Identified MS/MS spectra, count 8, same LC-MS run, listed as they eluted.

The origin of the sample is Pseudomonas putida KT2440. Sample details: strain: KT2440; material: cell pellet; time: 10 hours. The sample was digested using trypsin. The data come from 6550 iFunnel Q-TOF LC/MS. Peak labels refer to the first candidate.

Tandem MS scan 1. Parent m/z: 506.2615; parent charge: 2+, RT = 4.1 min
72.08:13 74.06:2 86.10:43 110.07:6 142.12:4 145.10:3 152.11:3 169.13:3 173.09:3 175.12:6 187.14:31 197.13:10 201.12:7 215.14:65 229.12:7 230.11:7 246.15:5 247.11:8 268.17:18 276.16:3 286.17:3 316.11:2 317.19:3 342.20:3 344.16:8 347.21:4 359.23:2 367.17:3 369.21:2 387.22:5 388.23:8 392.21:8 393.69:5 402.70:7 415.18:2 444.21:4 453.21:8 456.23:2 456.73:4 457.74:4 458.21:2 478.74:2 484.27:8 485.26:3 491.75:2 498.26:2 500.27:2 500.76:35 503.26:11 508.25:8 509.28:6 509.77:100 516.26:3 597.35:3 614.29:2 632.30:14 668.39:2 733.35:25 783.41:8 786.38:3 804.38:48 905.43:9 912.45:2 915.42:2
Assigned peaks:
175.12 y1
276.16 y2
347.21 y3
484.27 y4
597.35 y5
668.39 y6
783.41 y7
392.21 y7^2+
912.45 y8
456.73 y8^2+
229.12 b2
415.18 b4
201.12 a2
72.08 immonium V
74.06 immonium T
86.10 immonium L/I
110.07 immonium H
Peptide: VEDALHATR (0.99)

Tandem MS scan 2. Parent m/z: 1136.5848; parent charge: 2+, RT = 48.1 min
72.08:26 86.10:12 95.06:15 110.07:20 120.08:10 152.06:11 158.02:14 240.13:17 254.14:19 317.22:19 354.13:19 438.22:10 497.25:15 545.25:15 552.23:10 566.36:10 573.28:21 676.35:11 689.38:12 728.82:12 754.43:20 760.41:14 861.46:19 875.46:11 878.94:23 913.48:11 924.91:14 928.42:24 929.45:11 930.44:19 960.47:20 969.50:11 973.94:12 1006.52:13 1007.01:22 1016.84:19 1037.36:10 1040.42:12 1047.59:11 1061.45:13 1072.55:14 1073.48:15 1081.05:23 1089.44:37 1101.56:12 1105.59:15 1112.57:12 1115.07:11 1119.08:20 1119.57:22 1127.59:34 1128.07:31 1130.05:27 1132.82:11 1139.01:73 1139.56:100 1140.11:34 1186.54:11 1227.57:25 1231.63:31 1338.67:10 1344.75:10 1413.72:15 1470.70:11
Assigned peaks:
317.22 y3
689.38 y7
760.41 y8
861.46 y9
1231.63 y13
1344.75 y14
1006.52 y21^2+
1112.57 b11
969.50 b20-18^2+
1127.59 p-18^2+
1128.07 p-17^2+
72.08 immonium V
86.10 immonium L/I
110.07 immonium H
120.08 immonium F
Peptide: LFGSIGTHDIADALTASGVEVAK (0.90)

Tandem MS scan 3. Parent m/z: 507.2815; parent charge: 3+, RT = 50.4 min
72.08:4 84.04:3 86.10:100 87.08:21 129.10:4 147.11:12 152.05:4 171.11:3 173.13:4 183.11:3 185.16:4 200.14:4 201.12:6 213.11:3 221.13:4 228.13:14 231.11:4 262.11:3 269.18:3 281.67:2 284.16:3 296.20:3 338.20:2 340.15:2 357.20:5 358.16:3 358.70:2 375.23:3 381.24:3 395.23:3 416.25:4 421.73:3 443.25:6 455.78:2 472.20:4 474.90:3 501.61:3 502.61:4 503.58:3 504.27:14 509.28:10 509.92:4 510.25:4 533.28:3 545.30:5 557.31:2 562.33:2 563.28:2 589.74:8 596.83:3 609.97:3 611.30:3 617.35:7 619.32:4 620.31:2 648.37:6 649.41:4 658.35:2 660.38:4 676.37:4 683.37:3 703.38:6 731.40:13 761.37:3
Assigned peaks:
147.11 y1
375.23 y3
504.27 y4
617.35 y5
731.40 y6
201.12 b2
562.33 b5
676.37 b7
129.10 y1-18
357.20 y6-18^2+
183.11 b2-18
296.20 b3-18
658.35 b7-18
173.13 a2
648.37 a7
501.61 p-17^3+
200.14 internal IN-28
228.13 internal IN
472.20 internal NLED
84.04 immonium E-18
86.10 immonium L/I
Peptide: ISITFGGINLEDIK (0.99)

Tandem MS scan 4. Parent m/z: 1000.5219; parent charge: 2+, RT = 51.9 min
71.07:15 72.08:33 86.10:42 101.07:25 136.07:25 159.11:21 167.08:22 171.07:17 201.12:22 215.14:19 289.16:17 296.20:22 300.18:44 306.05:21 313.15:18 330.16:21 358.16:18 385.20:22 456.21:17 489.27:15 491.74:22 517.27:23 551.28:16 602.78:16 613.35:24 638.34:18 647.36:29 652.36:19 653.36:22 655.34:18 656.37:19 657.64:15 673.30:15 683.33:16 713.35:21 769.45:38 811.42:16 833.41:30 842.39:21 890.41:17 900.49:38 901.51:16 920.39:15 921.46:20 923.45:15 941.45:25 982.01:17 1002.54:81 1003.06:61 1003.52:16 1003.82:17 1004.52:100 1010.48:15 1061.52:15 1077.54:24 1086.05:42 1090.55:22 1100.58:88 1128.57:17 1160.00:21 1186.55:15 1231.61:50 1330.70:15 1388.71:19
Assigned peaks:
647.36 y5
833.41 y7
1003.52 y9
1100.58 y10
1231.61 y11
1330.70 y12
215.14 b2
613.35 b6
769.45 b8
900.49 b9
296.20 b3-18
652.36 b7-18
551.28 internal PGLGEP
72.08 immonium V
86.10 immonium L/I
Peptide: ITVVAEGVMPGLGEPIFDR (0.90)

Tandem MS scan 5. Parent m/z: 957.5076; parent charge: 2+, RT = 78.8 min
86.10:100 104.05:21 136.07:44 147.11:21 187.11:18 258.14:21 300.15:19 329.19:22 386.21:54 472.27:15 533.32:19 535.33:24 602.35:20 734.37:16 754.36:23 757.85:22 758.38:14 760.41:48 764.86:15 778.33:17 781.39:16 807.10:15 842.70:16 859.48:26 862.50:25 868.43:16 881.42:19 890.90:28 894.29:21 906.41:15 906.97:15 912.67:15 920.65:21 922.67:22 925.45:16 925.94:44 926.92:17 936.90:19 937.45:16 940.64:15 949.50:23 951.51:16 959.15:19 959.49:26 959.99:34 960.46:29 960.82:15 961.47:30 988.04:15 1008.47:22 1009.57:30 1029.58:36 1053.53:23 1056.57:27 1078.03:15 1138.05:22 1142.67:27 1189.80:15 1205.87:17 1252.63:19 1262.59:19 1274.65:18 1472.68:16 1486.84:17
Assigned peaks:
329.19 y3
386.21 y4
760.41 y7
859.48 y8
1029.58 y10
1142.67 y11
754.36 b7-18
86.10 immonium L/I
Peptide: AEDIETLLGLVNFLGPGR (0.90)

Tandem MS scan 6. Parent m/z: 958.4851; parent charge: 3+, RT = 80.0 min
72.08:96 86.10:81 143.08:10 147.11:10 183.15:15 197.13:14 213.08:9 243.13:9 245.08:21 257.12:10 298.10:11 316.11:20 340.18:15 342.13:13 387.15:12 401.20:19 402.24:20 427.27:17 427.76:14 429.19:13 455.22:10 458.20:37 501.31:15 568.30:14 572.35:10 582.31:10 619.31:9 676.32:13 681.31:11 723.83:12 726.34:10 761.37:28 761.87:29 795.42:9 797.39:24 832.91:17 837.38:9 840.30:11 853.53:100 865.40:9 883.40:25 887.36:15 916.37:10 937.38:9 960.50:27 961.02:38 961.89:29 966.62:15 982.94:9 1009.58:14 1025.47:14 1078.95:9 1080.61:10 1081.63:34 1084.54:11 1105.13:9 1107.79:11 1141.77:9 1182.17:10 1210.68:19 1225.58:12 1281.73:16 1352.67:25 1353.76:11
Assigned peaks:
402.24 y3
501.31 y4
572.35 y5
853.53 y8
427.27 y8^2+
966.62 y9
1081.63 y10
1210.68 y11
1281.73 y12
316.11 b3
429.19 b4
883.40 b8
298.10 b3-18
865.40 b8-18
143.08 internal AA
243.13 internal EL
245.08 internal ED
387.15 internal AAED
568.30 internal PEIEV
681.31 internal PEDLPE
72.08 immonium V
86.10 immonium L/I
Peptide: EGELPEDLPEIEVAAAEDLPIAAVLNR (0.90)

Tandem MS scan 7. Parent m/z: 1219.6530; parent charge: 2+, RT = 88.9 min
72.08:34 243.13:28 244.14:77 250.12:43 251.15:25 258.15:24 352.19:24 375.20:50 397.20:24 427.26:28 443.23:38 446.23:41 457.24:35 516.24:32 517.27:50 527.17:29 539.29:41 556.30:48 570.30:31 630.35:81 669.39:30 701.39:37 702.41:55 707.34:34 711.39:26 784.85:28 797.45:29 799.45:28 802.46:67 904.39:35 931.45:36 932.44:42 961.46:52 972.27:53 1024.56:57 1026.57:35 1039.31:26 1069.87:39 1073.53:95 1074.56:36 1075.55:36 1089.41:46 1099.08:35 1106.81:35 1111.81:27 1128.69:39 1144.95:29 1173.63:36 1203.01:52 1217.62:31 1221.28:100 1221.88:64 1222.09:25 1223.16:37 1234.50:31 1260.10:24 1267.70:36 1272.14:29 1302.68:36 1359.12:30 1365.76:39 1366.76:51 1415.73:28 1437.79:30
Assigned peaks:
375.20 y3
446.23 y4
517.27 y5
630.35 y6
701.39 y7
556.30 b5
669.39 b6
797.45 b7
1024.56 b9
1365.76 b12
72.08 immonium V
1366.76 b12 13C
Peptide: IEALELQNLLEVAEATAIAAEAR (0.90)

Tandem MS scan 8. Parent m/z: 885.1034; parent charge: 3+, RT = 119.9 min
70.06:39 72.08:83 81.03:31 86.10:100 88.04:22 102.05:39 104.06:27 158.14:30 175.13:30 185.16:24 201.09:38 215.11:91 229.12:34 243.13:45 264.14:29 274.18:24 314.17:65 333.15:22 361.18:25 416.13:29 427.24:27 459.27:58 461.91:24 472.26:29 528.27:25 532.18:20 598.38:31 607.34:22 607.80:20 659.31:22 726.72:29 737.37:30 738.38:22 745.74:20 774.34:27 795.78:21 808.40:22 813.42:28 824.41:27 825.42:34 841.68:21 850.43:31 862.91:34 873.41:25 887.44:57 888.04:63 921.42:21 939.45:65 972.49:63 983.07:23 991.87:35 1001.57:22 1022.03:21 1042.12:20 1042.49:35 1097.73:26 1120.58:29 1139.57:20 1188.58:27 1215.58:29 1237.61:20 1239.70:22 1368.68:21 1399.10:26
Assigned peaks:
274.18 y2
459.27 y4
1368.68 y12
528.27 b5
659.31 b6
774.34 b7
873.41 b8
72.08 immonium V
86.10 immonium L/I
88.04 immonium D
104.06 immonium M
Peptide: VDAELMDVVLEALDSVNSM[Oxidation]FGQVR (0.85); else another sequence or form (0.15)